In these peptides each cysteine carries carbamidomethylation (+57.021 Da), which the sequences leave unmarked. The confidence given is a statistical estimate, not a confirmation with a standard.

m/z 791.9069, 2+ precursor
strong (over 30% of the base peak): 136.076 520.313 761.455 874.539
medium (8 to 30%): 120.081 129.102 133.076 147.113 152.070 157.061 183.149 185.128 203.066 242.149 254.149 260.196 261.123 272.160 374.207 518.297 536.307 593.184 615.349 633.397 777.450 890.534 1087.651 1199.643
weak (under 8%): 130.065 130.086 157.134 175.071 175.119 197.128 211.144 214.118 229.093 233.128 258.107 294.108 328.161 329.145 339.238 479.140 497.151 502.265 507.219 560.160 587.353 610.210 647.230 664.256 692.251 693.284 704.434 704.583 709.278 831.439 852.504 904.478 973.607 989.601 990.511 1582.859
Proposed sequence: no confident match
Precursor neutral mass: 1581.799 Da

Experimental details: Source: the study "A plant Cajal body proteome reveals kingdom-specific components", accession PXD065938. Taxonomy: Nicotiana benthamiana. Conditions of this sample: material: leaf; extract: streptavidin-enriched biotinylated proteins; treatment: biotin labelling; method: Q Exactive HF, top7; pooled peak list. Proteolytic enzyme: trypsin. These are deconvoluted peaks, so an ion of higher charge, the precursor included, can appear at its 1+ m/z.